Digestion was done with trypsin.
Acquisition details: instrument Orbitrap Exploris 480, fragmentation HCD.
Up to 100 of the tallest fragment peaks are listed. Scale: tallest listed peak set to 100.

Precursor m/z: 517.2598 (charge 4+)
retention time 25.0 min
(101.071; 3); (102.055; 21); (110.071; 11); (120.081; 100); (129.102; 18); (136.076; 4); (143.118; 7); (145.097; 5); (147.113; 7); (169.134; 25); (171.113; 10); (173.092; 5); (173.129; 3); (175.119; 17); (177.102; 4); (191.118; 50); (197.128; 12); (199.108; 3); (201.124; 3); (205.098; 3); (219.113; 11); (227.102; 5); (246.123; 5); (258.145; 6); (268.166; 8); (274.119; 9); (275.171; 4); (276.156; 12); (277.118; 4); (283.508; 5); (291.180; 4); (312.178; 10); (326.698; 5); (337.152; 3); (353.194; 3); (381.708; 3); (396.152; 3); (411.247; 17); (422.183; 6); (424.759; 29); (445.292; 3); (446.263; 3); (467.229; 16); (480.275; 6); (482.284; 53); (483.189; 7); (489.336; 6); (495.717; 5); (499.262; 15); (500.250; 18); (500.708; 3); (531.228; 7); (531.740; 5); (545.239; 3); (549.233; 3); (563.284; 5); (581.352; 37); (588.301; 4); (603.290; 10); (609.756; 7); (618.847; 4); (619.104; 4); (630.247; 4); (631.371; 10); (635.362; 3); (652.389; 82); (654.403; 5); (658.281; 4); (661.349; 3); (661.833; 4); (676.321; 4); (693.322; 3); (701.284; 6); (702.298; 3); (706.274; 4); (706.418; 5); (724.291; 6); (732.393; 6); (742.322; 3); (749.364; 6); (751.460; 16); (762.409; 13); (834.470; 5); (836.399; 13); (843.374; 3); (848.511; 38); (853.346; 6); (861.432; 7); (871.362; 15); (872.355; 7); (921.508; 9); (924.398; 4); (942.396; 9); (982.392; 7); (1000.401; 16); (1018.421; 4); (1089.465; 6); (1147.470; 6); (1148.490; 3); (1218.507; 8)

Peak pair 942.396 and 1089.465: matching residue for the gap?
Difference 147.069, in line with phenylalanine (F) (residue mass 147.068).

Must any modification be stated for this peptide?
Negative.

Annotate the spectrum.
immonium F (120.081), y6 (652.389), y4 (482.284), a2 (191.118), y8 (848.511), y5 (581.352), y8++ (424.759), PV-CO internal (169.134), immonium E (102.055), y3 (411.247), y1 (175.119), y7 (751.460), PV internal (197.128), b2 (219.113), immonium H (110.071), VA internal (171.113), y2 (312.178), b9 (942.396), PVA internal (268.166), b11 (1218.507), b11++ (609.756), VA-CO internal (143.118), b6 (701.284), b10 (1089.465), y9-H2O++ (480.275), EP internal (227.102), y8+++ (283.508), y6++ (326.698), b12++ (658.281), FE internal (277.118), y5++ (291.180), GF-CO internal (177.102), GF internal (205.098), EP-CO internal (199.108), EEH internal (396.152), y6-NH3 (635.362), b10++ (545.239)

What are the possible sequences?
AFEEHSPSGFEPVAVAVHR
Conf.: 0.99

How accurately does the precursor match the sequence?
Computed m/z 517.2577, giving +4.0 ppm error.